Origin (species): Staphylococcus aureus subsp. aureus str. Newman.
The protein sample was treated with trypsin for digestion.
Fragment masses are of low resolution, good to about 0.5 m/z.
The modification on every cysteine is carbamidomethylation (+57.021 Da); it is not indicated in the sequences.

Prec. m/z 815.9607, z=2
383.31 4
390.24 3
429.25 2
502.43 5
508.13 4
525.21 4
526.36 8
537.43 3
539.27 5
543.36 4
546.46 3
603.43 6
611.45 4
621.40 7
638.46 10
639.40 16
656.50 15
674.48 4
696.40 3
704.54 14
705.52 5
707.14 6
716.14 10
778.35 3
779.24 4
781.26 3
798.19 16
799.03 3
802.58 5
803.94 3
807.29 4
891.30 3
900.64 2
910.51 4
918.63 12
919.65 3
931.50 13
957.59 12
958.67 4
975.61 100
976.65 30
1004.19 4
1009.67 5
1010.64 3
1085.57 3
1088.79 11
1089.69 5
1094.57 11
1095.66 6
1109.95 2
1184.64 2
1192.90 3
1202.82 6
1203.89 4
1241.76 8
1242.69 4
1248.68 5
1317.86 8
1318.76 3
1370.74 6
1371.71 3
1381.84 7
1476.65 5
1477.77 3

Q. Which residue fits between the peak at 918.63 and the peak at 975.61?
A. The spacing of 56.98 matches glycine (G), whose residue mass is 57.02.

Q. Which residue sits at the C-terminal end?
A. Lysine (K)

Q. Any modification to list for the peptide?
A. Yes. Reportable: a heavy SILAC label on K15.

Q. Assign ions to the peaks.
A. y4 at 502.43 | y5 at 603.43 | y6 at 704.54 | y8 at 918.63 | y9 at 975.61 | y10 at 1088.79 | y11 at 1202.82 | y12 at 1317.86 | y13++ at 716.14 | b4 at 429.25 | b5 at 543.36 | b6 at 656.50 | y8-H2O at 900.64 | y9-H2O at 957.59 | b5-NH3 at 526.36 | b6-H2O at 638.46 | b6-NH3 at 639.40 | b7-NH3 at 696.40 | b9-NH3 at 910.51 | y6 isotope at 705.52 | y8 isotope at 919.65 | y9 isotope at 976.65 | y10 isotope at 1089.69 | y11 isotope at 1203.89 | y12 isotope at 1318.76

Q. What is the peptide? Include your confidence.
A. VTIDNIGTLTTYIAK(+8), 99%

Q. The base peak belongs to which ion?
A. The ion y9 accounts for m/z 975.61: the last 9 residues (GTLTTYIAK), charge 1+.

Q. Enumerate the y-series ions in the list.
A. y4, y5, y6, y8, y9, y10, y11, y12 and y13.

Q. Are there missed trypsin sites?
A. No missed cleavages.

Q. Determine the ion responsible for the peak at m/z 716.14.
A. Peak at m/z 716.14, assigned y13++: the last 13 residues (IDNIGTLTTYIAK), charge 2+.